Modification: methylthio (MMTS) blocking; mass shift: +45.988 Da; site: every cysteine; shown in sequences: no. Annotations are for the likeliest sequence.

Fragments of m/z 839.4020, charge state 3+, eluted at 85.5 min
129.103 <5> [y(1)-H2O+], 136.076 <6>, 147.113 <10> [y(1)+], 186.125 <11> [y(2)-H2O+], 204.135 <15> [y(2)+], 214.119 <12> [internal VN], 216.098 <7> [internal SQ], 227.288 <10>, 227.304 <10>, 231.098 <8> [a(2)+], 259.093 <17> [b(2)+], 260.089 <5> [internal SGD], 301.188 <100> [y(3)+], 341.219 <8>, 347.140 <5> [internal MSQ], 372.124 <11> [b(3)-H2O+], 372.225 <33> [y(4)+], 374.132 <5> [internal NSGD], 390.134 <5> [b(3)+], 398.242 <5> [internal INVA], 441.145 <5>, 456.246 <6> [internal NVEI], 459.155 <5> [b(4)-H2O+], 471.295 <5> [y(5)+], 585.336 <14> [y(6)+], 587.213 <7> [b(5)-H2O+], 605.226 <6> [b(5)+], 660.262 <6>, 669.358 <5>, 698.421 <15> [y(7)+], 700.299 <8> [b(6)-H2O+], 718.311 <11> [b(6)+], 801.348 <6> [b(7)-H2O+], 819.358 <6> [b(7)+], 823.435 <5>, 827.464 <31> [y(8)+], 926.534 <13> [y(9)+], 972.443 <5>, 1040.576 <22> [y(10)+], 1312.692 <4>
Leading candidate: EEMSQLTGQNSGDVNVEINVAPGK
Conf.: 0.99
Competing matches: none in contention
Modifications: none; Theoretical neutral mass: 2515.1860 Da; Precursor error: -0.7 ppm; Explained intensity: 87%; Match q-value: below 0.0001; Protein: Keratin, type I cytoskeletal 9 (KRT9, P35527); Protein positions: 294-317; Organism: Homo sapiens; Neutral mass: 2515.184 Da

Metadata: Sample origin: Arabidopsis thaliana. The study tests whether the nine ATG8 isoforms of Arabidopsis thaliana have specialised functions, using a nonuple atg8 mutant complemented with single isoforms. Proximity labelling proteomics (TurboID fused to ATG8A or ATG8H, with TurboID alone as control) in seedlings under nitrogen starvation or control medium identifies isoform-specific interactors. Recorded for this sample: strain: Col-0; material: seedlings, 7-day-old; extract: streptavidin pull-down of biotinylated proteins, on-bead trypsin digest. Cleavage enzyme: trypsin. Spectra were recorded on Orbitrap Exploris 480 using HCD fragmentation.